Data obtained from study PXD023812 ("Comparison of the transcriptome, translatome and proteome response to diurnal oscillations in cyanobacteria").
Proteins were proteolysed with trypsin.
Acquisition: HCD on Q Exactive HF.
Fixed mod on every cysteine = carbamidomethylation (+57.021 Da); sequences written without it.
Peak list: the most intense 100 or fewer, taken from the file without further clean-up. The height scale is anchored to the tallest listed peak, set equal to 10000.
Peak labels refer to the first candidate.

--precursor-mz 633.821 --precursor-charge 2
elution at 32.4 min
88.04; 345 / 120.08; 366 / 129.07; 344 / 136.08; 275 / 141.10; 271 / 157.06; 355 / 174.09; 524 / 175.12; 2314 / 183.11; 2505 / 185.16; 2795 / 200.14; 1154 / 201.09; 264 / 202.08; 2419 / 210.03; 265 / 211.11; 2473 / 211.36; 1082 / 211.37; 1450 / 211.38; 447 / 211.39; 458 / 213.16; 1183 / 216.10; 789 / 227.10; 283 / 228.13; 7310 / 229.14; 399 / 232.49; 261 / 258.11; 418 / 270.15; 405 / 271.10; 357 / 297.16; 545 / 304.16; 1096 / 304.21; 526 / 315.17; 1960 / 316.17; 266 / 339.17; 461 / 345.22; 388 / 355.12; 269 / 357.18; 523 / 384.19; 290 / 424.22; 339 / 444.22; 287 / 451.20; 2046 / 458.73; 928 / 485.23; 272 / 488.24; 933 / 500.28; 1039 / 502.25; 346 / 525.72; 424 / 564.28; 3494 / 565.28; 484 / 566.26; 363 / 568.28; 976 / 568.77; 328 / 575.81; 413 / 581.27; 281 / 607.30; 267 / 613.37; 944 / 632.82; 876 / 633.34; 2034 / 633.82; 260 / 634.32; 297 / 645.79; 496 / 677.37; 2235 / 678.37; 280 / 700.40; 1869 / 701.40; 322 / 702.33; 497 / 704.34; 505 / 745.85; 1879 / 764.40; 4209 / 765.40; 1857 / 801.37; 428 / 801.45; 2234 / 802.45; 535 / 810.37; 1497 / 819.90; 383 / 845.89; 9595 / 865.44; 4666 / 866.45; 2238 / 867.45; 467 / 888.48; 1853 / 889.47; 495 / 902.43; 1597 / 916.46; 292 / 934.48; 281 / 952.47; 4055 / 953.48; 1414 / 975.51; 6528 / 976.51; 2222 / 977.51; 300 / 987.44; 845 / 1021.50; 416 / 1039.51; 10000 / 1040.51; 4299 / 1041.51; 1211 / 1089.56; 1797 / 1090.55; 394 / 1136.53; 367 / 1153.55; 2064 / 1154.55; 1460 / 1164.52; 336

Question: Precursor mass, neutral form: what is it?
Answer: 1265.627 Da, the result of (m/z minus 1.00728) times 2.

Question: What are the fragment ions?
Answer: y1 +R = 175.12, y2 +E = 304.16, y3 +M[+15.9949] = 451.20, y4 +L = 564.28, y5 +L = 677.37, y6 +S = 764.40, y7 +T = 865.44, y8 +S = 952.47, y9 +S = 1039.51, y10 +N = 1153.55, b2 +IN = 228.13, b3 +S = 315.17, y4-64 = 500.28, y5-64 = 613.37, y6-64 = 700.40, y7-64 = 801.45, y7-18^2 = 424.22, y8-64 = 888.48, y9-64 = 975.51, y9-18 = 1021.50, y10-64 = 1089.56, y10-17 = 1136.53, y10-18^2 = 568.28, b2-17 = 211.11, b3-18 = 297.16, b4-18 = 384.19, b5-18 = 485.23, a2 = 200.14, parent^2 = 633.82, internal NS-28 = 174.09, internal NS = 202.08, b2 iso1 = 229.14, b3 iso1 = 316.17, y4 iso1 = 565.28, y10-18^2 iso1 = 568.77, parent^2 iso1 = 634.32, y5 iso1 = 678.37, y6-64 iso1 = 701.40, y6 iso1 = 765.40, y7-64 iso1 = 802.45, y7 iso1 = 866.45, y7 iso2 = 867.45, y8 iso1 = 953.48, y9-64 iso1 = 976.51, y9-64 iso2 = 977.51, y9 iso1 = 1040.51, y9 iso2 = 1041.51, y10-64 iso1 = 1090.55, y10 iso1 = 1154.55

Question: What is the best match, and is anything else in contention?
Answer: INSSTSLLM[+15.9949]ER
Probability correct: 99%
Next best: n/a

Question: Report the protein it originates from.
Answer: Phosphate acyltransferase (plsX, P73950), residues 329 to 339.

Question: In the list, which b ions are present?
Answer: b2 and b3.

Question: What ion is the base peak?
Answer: It is y9 at m/z 1039.51: the last 9 residues (SSTSLLMER), charge 1+.

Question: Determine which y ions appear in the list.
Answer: y1, y2, y3, y4, y5, y6, y7, y8, y9 and y10.